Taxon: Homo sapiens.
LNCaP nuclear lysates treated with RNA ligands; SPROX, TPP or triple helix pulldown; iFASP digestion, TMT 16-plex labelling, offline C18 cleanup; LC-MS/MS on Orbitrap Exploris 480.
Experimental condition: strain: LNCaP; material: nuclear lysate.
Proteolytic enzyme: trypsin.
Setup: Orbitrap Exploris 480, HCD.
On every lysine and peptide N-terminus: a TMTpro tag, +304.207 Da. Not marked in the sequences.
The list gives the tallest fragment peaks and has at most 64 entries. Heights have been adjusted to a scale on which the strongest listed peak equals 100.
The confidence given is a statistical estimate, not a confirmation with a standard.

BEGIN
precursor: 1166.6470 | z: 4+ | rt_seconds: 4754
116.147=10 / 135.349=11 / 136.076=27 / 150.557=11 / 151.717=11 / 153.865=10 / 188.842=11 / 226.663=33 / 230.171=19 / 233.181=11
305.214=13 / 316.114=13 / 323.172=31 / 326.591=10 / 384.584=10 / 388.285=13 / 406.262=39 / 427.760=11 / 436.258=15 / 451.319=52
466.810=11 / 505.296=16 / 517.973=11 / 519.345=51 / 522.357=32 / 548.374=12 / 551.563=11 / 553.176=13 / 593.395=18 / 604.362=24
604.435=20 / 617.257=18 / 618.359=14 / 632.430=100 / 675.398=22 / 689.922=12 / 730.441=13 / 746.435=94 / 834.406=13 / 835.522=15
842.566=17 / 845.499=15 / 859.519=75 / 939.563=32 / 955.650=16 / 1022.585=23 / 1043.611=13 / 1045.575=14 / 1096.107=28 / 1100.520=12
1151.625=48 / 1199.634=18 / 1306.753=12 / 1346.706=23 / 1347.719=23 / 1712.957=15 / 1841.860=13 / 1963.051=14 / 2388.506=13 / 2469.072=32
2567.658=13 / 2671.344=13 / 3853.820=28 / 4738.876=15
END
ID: AEVAAIYEPPQIGTQNSLELLEDPKAEVVDEIAAK - 90%
PTMs: only the fixed ones; Elemental formula: C190[13C]21H343N43[15N]6O67; Theoretical neutral mass: 4662.5466 Da; Intensity explained: 39%; Backbone bonds with an ion: 12 of 34; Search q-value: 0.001; Species: Homo sapiens; Precursor neutral mass: 4662.559 Da
Explained peaks: 136.076 imm Y, 305.214 whole tag, 323.172 internal PPQ, 436.258 internal PPQI, 451.319 y1, 505.296 b2, 522.357 y2, 593.395 y3, 604.362 b3, 675.398 b4, 730.441 internal PKAE, 746.435 b5, 835.522 y5, 859.519 b6, 939.563 y12++, 1022.585 b7, 1151.625 b8